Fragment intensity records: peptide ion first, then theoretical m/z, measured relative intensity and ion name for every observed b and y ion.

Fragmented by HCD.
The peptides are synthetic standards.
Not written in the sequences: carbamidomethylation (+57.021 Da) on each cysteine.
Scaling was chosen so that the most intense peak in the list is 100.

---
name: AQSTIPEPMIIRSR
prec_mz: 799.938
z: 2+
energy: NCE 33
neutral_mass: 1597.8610
peak_list:
  - {mass: 1098.609, relInt: 100, label: "y9"}
  - {mass: 549.808, relInt: 57, label: "y9(2+)"}
  - {mass: 200.103, relInt: 46, label: "b2"}
  - {mass: 872.513, relInt: 35, label: "y7"}
  - {mass: 436.760, relInt: 35, label: "y7(2+)"}
  - {mass: 175.119, relInt: 30, label: "y1"}
  - {mass: 700.390, relInt: 17, label: "y12(2+)"}
  - {mass: 388.183, relInt: 13, label: "b4"}
  - {mass: 606.350, relInt: 13, label: "y10(2+)"}
  - {mass: 287.135, relInt: 11, label: "b3"}
  - {mass: 1399.773, relInt: 8, label: "y12"}
  - {mass: 656.874, relInt: 7, label: "y11(2+)"}
  - {mass: 1001.556, relInt: 5, label: "y8"}
  - {mass: 764.419, relInt: 5, label: "y13(2+)"}
  - {mass: 501.267, relInt: 4, label: "b5"}
  - {mass: 501.282, relInt: 4, label: "y8(2+)"}
  - {mass: 644.420, relInt: 4, label: "y5"}
  - {mass: 262.151, relInt: 3, label: "y2"}
  - {mass: 1312.741, relInt: 3, label: "y11"}

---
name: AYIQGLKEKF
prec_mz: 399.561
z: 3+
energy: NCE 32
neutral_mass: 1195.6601
peak_list:
  - {mass: 721.424, relInt: 100, label: "y6"}
  - {mass: 166.086, relInt: 47, label: "y1"}
  - {mass: 294.181, relInt: 39, label: "y2"}
  - {mass: 551.319, relInt: 39, label: "y4"}
  - {mass: 849.483, relInt: 35, label: "y7"}
  - {mass: 481.787, relInt: 27, label: "y8(2+)"}
  - {mass: 423.224, relInt: 26, label: "y3"}
  - {mass: 235.108, relInt: 25, label: "b2"}
  - {mass: 425.245, relInt: 18, label: "y7(2+)"}
  - {mass: 664.403, relInt: 9, label: "y5"}
  - {mass: 962.567, relInt: 5, label: "y8"}
  - {mass: 361.216, relInt: 5, label: "y6(2+)"}
  - {mass: 276.163, relInt: 4, label: "y4(2+)"}
  - {mass: 516.298, relInt: 2, label: "b9(2+)"}
  - {mass: 563.319, relInt: 2, label: "y9(2+)"}
  - {mass: 332.705, relInt: 2, label: "y5(2+)"}

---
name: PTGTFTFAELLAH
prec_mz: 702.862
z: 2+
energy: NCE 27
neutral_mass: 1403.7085
peak_list:
  - {mass: 156.077, relInt: 100, label: "y1"}
  - {mass: 1206.615, relInt: 92, label: "y11"}
  - {mass: 901.478, relInt: 62, label: "y8"}
  - {mass: 227.114, relInt: 54, label: "y2"}
  - {mass: 199.108, relInt: 53, label: "b2"}
  - {mass: 1048.546, relInt: 51, label: "y9"}
  - {mass: 800.430, relInt: 38, label: "y7"}
  - {mass: 1307.663, relInt: 36, label: "y12"}
  - {mass: 357.177, relInt: 34, label: "b4"}
  - {mass: 653.362, relInt: 25, label: "y6"}
  - {mass: 1249.646, relInt: 20, label: "b12"}
  - {mass: 256.129, relInt: 19, label: "b3"}
  - {mass: 1178.609, relInt: 18, label: "b11"}
  - {mass: 340.198, relInt: 17, label: "y3"}
  - {mass: 952.441, relInt: 17, label: "b9"}
  - {mass: 504.245, relInt: 16, label: "b5"}
  - {mass: 582.325, relInt: 13, label: "y5"}
  - {mass: 1065.525, relInt: 12, label: "b10"}
  - {mass: 453.282, relInt: 12, label: "y4"}
  - {mass: 605.293, relInt: 11, label: "b6"}

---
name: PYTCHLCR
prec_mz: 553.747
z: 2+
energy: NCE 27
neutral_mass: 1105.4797
peak_list:
  - {mass: 846.371, relInt: 100, label: "y6"}
  - {mass: 505.221, relInt: 48, label: "y7(2+)"}
  - {mass: 1009.434, relInt: 34, label: "y7"}
  - {mass: 261.123, relInt: 32, label: "b2"}
  - {mass: 423.689, relInt: 32, label: "y6(2+)"}
  - {mass: 745.323, relInt: 31, label: "y5"}
  - {mass: 585.293, relInt: 19, label: "y4"}
  - {mass: 448.234, relInt: 14, label: "y3"}
  - {mass: 175.119, relInt: 13, label: "y1"}
  - {mass: 362.171, relInt: 13, label: "b3"}
  - {mass: 335.150, relInt: 11, label: "y2"}
  - {mass: 772.345, relInt: 8, label: "b6"}
  - {mass: 932.375, relInt: 7, label: "b7"}
  - {mass: 659.261, relInt: 5, label: "b5"}
  - {mass: 373.165, relInt: 3, label: "y5(2+)"}
  - {mass: 522.202, relInt: 2, label: "b4"}
  - {mass: 293.150, relInt: 2, label: "y4(2+)"}

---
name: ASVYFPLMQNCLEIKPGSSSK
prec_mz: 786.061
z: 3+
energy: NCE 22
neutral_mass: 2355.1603
peak_list:
  - {mass: 894.953, relInt: 100, label: "y16(2+)"}
  - {mass: 968.487, relInt: 29, label: "y17(2+)"}
  - {mass: 1050.019, relInt: 19, label: "y18(2+)"}
  - {mass: 421.208, relInt: 13, label: "b4"}
  - {mass: 568.277, relInt: 12, label: "b5"}
  - {mass: 258.145, relInt: 8, label: "b3"}
  - {mass: 789.884, relInt: 4, label: "y14(2+)"}
  - {mass: 562.283, relInt: 4, label: "y6"}
  - {mass: 724.364, relInt: 3, label: "y13(2+)"}
  - {mass: 846.426, relInt: 3, label: "y15(2+)"}
  - {mass: 159.076, relInt: 2, label: "b2"}
  - {mass: 1099.553, relInt: 2, label: "y19(2+)"}
  - {mass: 690.378, relInt: 1, label: "y7"}
  - {mass: 660.335, relInt: 1, label: "y12(2+)"}
  - {mass: 665.329, relInt: 1, label: "b6"}
  - {mass: 803.462, relInt: 1, label: "y8"}
  - {mass: 778.413, relInt: 1, label: "b7"}
  - {mass: 909.454, relInt: 1, label: "b8"}
  - {mass: 147.113, relInt: 1, label: "y1"}
  - {mass: 932.505, relInt: 1, label: "y9"}
  - {mass: 1143.069, relInt: 1, label: "y20(2+)"}
  - {mass: 402.235, relInt: 1, label: "y8(2+)"}
  - {mass: 466.756, relInt: 1, label: "y9(2+)"}
  - {mass: 1319.662, relInt: 1, label: "y12"}
  - {mass: 321.177, relInt: 1, label: "y3"}
  - {mass: 234.145, relInt: 1, label: "y2"}
  - {mass: 603.313, relInt: 1, label: "y11(2+)"}

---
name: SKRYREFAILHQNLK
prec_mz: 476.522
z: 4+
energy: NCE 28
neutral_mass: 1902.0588
peak_list:
  - {mass: 548.630, relInt: 100, label: "b13(3+)"}
  - {mass: 632.862, relInt: 89, label: "b10(2+)"}
  - {mass: 576.320, relInt: 72, label: "b9(2+)"}
  - {mass: 502.298, relInt: 33, label: "y4"}
  - {mass: 510.616, relInt: 31, label: "b12(3+)"}
  - {mass: 586.325, relInt: 31, label: "b14(3+)"}
  - {mass: 519.778, relInt: 30, label: "b8(2+)"}
  - {mass: 639.357, relInt: 30, label: "y5"}
  - {mass: 701.391, relInt: 28, label: "b11(2+)"}
  - {mass: 320.182, relInt: 28, label: "y5(2+)"}
  - {mass: 147.113, relInt: 26, label: "y1"}
  - {mass: 467.930, relInt: 18, label: "b11(3+)"}
  - {mass: 511.284, relInt: 12, label: "y12(3+)"}
  - {mass: 374.240, relInt: 8, label: "y3"}
  - {mass: 260.197, relInt: 4, label: "y2"}
  - {mass: 752.441, relInt: 4, label: "y6"}
  - {mass: 563.318, relInt: 4, label: "y13(3+)"}
  - {mass: 376.724, relInt: 4, label: "y6(2+)"}
  - {mass: 822.442, relInt: 3, label: "b13(2+)"}
  - {mass: 765.420, relInt: 3, label: "b12(2+)"}
  - {mass: 346.204, relInt: 3, label: "b5(2+)"}
  - {mass: 542.319, relInt: 3, label: "y9(2+)"}
  - {mass: 410.725, relInt: 3, label: "b6(2+)"}
  - {mass: 606.840, relInt: 2, label: "y10(2+)"}
  - {mass: 384.549, relInt: 2, label: "b9(3+)"}
  - {mass: 346.854, relInt: 2, label: "b8(3+)"}
  - {mass: 216.134, relInt: 1, label: "b2"}

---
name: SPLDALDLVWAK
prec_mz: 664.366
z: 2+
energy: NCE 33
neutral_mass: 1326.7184
peak_list:
  - {mass: 1030.557, relInt: 100, label: "y9"}
  - {mass: 185.092, relInt: 85, label: "b2"}
  - {mass: 404.229, relInt: 77, label: "y3"}
  - {mass: 915.530, relInt: 58, label: "y8"}
  - {mass: 1143.641, relInt: 55, label: "y10"}
  - {mass: 844.493, relInt: 53, label: "y7"}
  - {mass: 731.409, relInt: 50, label: "y6"}
  - {mass: 620.850, relInt: 50, label: "y11(2+)"}
  - {mass: 413.203, relInt: 50, label: "b4"}
  - {mass: 147.113, relInt: 43, label: "y1"}
  - {mass: 218.150, relInt: 41, label: "y2"}
  - {mass: 616.382, relInt: 22, label: "y5"}
  - {mass: 503.298, relInt: 22, label: "y4"}
  - {mass: 298.176, relInt: 22, label: "b3"}

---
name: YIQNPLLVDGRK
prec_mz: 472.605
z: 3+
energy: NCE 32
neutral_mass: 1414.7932
peak_list:
  - {mass: 687.415, relInt: 100, label: "y6"}
  - {mass: 574.331, relInt: 89, label: "y5"}
  - {mass: 360.235, relInt: 64, label: "y3"}
  - {mass: 897.552, relInt: 63, label: "y8"}
  - {mass: 475.262, relInt: 56, label: "y4"}
  - {mass: 519.256, relInt: 46, label: "b4"}
  - {mass: 449.279, relInt: 44, label: "y8(2+)"}
  - {mass: 506.301, relInt: 17, label: "y9(2+)"}
  - {mass: 277.155, relInt: 16, label: "b2"}
  - {mass: 570.330, relInt: 15, label: "y10(2+)"}
  - {mass: 616.309, relInt: 14, label: "b5"}
  - {mass: 405.213, relInt: 13, label: "b3"}
  - {mass: 800.499, relInt: 12, label: "y7"}
  - {mass: 1011.595, relInt: 9, label: "y9"}
  - {mass: 729.393, relInt: 7, label: "b6"}
  - {mass: 287.669, relInt: 6, label: "y5(2+)"}
  - {mass: 626.872, relInt: 6, label: "y11(2+)"}
  - {mass: 344.211, relInt: 6, label: "y6(2+)"}
  - {mass: 400.753, relInt: 4, label: "y7(2+)"}
  - {mass: 147.113, relInt: 2, label: "y1"}
  - {mass: 238.135, relInt: 2, label: "y4(2+)"}
  - {mass: 180.621, relInt: 2, label: "y3(2+)"}
  - {mass: 842.477, relInt: 1, label: "b7"}
  - {mass: 303.214, relInt: 1, label: "y2"}

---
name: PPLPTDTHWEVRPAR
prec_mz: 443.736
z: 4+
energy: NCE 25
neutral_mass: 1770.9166
peak_list:
  - {mass: 732.871, relInt: 100, label: "y12(2+)"}
  - {mass: 384.540, relInt: 100, label: "y9(3+)"}
  - {mass: 488.916, relInt: 97, label: "y12(3+)"}
  - {mass: 457.254, relInt: 61, label: "y7(2+)"}
  - {mass: 299.693, relInt: 44, label: "y5(2+)"}
  - {mass: 621.324, relInt: 43, label: "b6"}
  - {mass: 350.858, relInt: 20, label: "y8(3+)"}
  - {mass: 558.962, relInt: 20, label: "y14(3+)"}
  - {mass: 525.783, relInt: 17, label: "y8(2+)"}
  - {mass: 526.611, relInt: 15, label: "y13(3+)"}
  - {mass: 587.780, relInt: 14, label: "b10(2+)"}
  - {mass: 576.307, relInt: 12, label: "y9(2+)"}
  - {mass: 633.821, relInt: 12, label: "y10(2+)"}
  - {mass: 684.344, relInt: 11, label: "y11(2+)"}
  - {mass: 308.197, relInt: 7, label: "b3"}
  - {mass: 430.219, relInt: 6, label: "b8(2+)"}
  - {mass: 364.214, relInt: 6, label: "y6(2+)"}
  - {mass: 343.209, relInt: 5, label: "y3"}
  - {mass: 722.372, relInt: 4, label: "b7"}
  - {mass: 175.119, relInt: 3, label: "y1"}
  - {mass: 789.413, relInt: 3, label: "y13(2+)"}
  - {mass: 523.259, relInt: 2, label: "b9(2+)"}
  - {mass: 859.431, relInt: 2, label: "b8"}
  - {mass: 195.113, relInt: 2, label: "b2"}
  - {mass: 456.565, relInt: 2, label: "y11(3+)"}
  - {mass: 477.246, relInt: 2, label: "b12(3+)"}
  - {mass: 422.883, relInt: 2, label: "y10(3+)"}
  - {mass: 506.297, relInt: 2, label: "b5"}
  - {mass: 598.378, relInt: 1, label: "y5"}
  - {mass: 715.365, relInt: 1, label: "b12(2+)"}
  - {mass: 405.250, relInt: 1, label: "b4"}
  - {mass: 172.108, relInt: 1, label: "y3(2+)"}

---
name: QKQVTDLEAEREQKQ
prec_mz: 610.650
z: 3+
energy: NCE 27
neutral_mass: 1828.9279
peak_list:
  - {mass: 787.394, relInt: 100, label: "y13(2+)"}
  - {mass: 147.076, relInt: 90, label: "y1"}
  - {mass: 673.831, relInt: 82, label: "y11(2+)"}
  - {mass: 723.365, relInt: 63, label: "y12(2+)"}
  - {mass: 565.794, relInt: 43, label: "y9(2+)"}
  - {mass: 778.389, relInt: 28, label: "b13(2+)"}
  - {mass: 623.307, relInt: 24, label: "y10(2+)"}
  - {mass: 385.219, relInt: 21, label: "b3"}
  - {mass: 275.171, relInt: 20, label: "y2"}
  - {mass: 444.730, relInt: 17, label: "y7(2+)"}
  - {mass: 842.437, relInt: 16, label: "b14(2+)"}
  - {mass: 257.161, relInt: 14, label: "b2"}
  - {mass: 714.360, relInt: 11, label: "b12(2+)"}
  - {mass: 403.230, relInt: 10, label: "y3"}
  - {mass: 888.453, relInt: 10, label: "y7"}
  - {mass: 344.690, relInt: 8, label: "y5(2+)"}
  - {mass: 509.252, relInt: 8, label: "y8(2+)"}
  - {mass: 851.442, relInt: 7, label: "y14(2+)"}
  - {mass: 1017.496, relInt: 5, label: "y8"}
  - {mass: 817.416, relInt: 5, label: "y6"}
  - {mass: 688.374, relInt: 5, label: "y5"}
  - {mass: 700.362, relInt: 5, label: "b6"}
  - {mass: 484.288, relInt: 4, label: "b4"}
  - {mass: 1346.655, relInt: 3, label: "y11"}
  - {mass: 532.273, relInt: 3, label: "y4"}
  - {mass: 1130.580, relInt: 2, label: "y9"}
  - {mass: 1427.713, relInt: 2, label: "b12"}
  - {mass: 1245.607, relInt: 1, label: "y10"}
  - {mass: 350.685, relInt: 1, label: "b6(2+)"}
  - {mass: 942.489, relInt: 1, label: "b8"}
  - {mass: 471.748, relInt: 1, label: "b8(2+)"}
  - {mass: 407.227, relInt: 1, label: "b7(2+)"}
  - {mass: 507.267, relInt: 1, label: "b9(2+)"}
  - {mass: 409.212, relInt: 1, label: "y6(2+)"}

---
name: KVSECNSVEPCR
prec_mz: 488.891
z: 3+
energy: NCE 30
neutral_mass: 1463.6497
peak_list:
  - {mass: 432.202, relInt: 100, label: "y3"}
  - {mass: 561.245, relInt: 81, label: "y4"}
  - {mass: 660.313, relInt: 28, label: "y5"}
  - {mass: 805.351, relInt: 23, label: "b7"}
  - {mass: 403.179, relInt: 18, label: "b7(2+)"}
  - {mass: 175.119, relInt: 14, label: "y1"}
  - {mass: 216.605, relInt: 13, label: "y3(2+)"}
  - {mass: 718.319, relInt: 13, label: "b6"}
  - {mass: 747.345, relInt: 8, label: "y6"}
  - {mass: 604.276, relInt: 8, label: "b5"}
  - {mass: 444.245, relInt: 7, label: "b4"}
  - {mass: 904.419, relInt: 6, label: "b8"}
  - {mass: 335.150, relInt: 5, label: "y2"}
  - {mass: 228.171, relInt: 5, label: "b2"}
  - {mass: 315.203, relInt: 3, label: "b3"}
  - {mass: 861.388, relInt: 2, label: "y7"}
  - {mass: 359.663, relInt: 1, label: "b6(2+)"}
  - {mass: 1033.462, relInt: 1, label: "b9"}
  - {mass: 330.660, relInt: 1, label: "y5(2+)"}

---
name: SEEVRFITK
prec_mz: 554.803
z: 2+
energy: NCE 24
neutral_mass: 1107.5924
peak_list:
  - {mass: 861.446, relInt: 100, label: "b7"}
  - {mass: 962.494, relInt: 82, label: "b8"}
  - {mass: 248.160, relInt: 76, label: "y2"}
  - {mass: 147.113, relInt: 49, label: "y1"}
  - {mass: 217.082, relInt: 45, label: "b2"}
  - {mass: 446.766, relInt: 45, label: "y7(2+)"}
  - {mass: 892.525, relInt: 33, label: "y7"}
  - {mass: 382.245, relInt: 25, label: "y6(2+)"}
  - {mass: 763.482, relInt: 19, label: "y6"}
  - {mass: 748.362, relInt: 18, label: "b6"}
  - {mass: 346.124, relInt: 16, label: "b3"}
  - {mass: 664.414, relInt: 14, label: "y5"}
  - {mass: 511.287, relInt: 13, label: "y8(2+)"}
  - {mass: 601.294, relInt: 12, label: "b5"}
  - {mass: 481.751, relInt: 11, label: "b8(2+)"}
  - {mass: 508.313, relInt: 9, label: "y4"}
  - {mass: 374.685, relInt: 4, label: "b6(2+)"}
  - {mass: 431.227, relInt: 3, label: "b7(2+)"}
  - {mass: 361.245, relInt: 3, label: "y3"}

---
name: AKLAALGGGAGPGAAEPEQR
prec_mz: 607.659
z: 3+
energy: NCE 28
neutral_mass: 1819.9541
peak_list:
  - {mass: 529.273, relInt: 100, label: "y4"}
  - {mass: 729.353, relInt: 58, label: "y6"}
  - {mass: 477.736, relInt: 53, label: "y9(2+)"}
  - {mass: 658.315, relInt: 36, label: "y5"}
  - {mass: 867.505, relInt: 26, label: "b11"}
  - {mass: 857.411, relInt: 25, label: "y8"}
  - {mass: 265.140, relInt: 21, label: "y4(2+)"}
  - {mass: 800.390, relInt: 17, label: "y7"}
  - {mass: 506.246, relInt: 15, label: "y10(2+)"}
  - {mass: 954.464, relInt: 14, label: "y9"}
  - {mass: 810.483, relInt: 12, label: "b10"}
  - {mass: 303.178, relInt: 12, label: "y2"}
  - {mass: 511.293, relInt: 8, label: "b13(2+)"}
  - {mass: 546.812, relInt: 8, label: "b14(2+)"}
  - {mass: 568.382, relInt: 8, label: "b6"}
  - {mass: 739.446, relInt: 6, label: "b9"}
  - {mass: 384.261, relInt: 6, label: "b4"}
  - {mass: 200.139, relInt: 6, label: "b2"}
  - {mass: 1011.485, relInt: 6, label: "y10"}
  - {mass: 1021.579, relInt: 6, label: "b13"}
  - {mass: 1092.616, relInt: 5, label: "b14"}
  - {mass: 455.298, relInt: 5, label: "b5"}
  - {mass: 175.119, relInt: 4, label: "y1"}
  - {mass: 432.220, relInt: 3, label: "y3"}
  - {mass: 582.330, relInt: 3, label: "b15(2+)"}
  - {mass: 625.403, relInt: 3, label: "b7"}
  - {mass: 1163.653, relInt: 3, label: "b15"}
  - {mass: 1292.696, relInt: 3, label: "b16"}
  - {mass: 313.223, relInt: 3, label: "b3"}
  - {mass: 627.297, relInt: 2, label: "y14(2+)"}
  - {mass: 683.839, relInt: 2, label: "y15(2+)"}
  - {mass: 682.425, relInt: 2, label: "b8"}
  - {mass: 646.852, relInt: 2, label: "b16(2+)"}
  - {mass: 434.256, relInt: 1, label: "b11(2+)"}
  - {mass: 598.786, relInt: 1, label: "y13(2+)"}
  - {mass: 482.782, relInt: 1, label: "b12(2+)"}
  - {mass: 541.765, relInt: 1, label: "y11(2+)"}
  - {mass: 365.180, relInt: 1, label: "y6(2+)"}
  - {mass: 405.745, relInt: 1, label: "b10(2+)"}
  - {mass: 329.661, relInt: 1, label: "y5(2+)"}